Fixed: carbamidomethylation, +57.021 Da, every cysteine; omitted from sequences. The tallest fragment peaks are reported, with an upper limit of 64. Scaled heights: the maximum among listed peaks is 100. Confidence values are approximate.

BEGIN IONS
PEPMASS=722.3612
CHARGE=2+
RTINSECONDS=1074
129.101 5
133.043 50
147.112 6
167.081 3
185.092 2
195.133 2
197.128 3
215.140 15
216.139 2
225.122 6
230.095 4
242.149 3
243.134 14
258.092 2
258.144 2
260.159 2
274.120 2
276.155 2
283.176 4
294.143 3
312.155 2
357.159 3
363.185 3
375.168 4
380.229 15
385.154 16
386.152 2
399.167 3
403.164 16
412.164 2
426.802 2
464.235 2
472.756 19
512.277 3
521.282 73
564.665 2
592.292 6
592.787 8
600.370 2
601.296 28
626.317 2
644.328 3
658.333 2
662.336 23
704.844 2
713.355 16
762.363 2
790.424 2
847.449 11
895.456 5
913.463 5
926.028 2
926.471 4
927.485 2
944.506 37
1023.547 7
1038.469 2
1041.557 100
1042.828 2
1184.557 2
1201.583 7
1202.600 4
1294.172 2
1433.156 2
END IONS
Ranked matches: {"ELCPPGKPTTSEK": "99%"}
Chemical formula: C61H102N16O22S | Precursor error: +0.2 ppm | Cleavages seen: 10 of 12 | Observed mass: 1442.708 Da | Order not shown by the fragments: E1-L2, P8-T9
Peak annotations: 129.101 y_1-H2O, 133.043 Imm-C(cam), 147.112 y_1, 215.140 a_2, 225.122 b_2-H2O, 230.095 internal CP-CO, 243.134 b_2, 258.092 internal CP, 258.144 y_2-H2O, 274.120 internal LC, 276.155 y_2, 283.176 internal PGK, 363.185 y_3, 375.168 a_3, 380.229 internal PPGK, 385.154 b_3-H2O, 403.164 b_3, 412.164 internal CPPG, 464.235 y_4, 472.756 y_9(2+), 512.277 y_10-H2O(2+), 521.282 y_10(2+), 592.292 y_11-H2O(2+), 592.787 y_11-NH3(2+), 601.296 y_11(2+), 644.328 y_6-H2O, 662.336 y_6, 713.355 p-H2O(2+), 790.424 y_7, 847.449 y_8, 927.485 y_9-NH3, 944.506 y_9, 1023.547 y_10-H2O, 1041.557 y_10, 1184.557 y_11-NH3, 1201.583 y_11

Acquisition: Ion dissociation was performed by HCD. Origin: chemical peptide synthesis.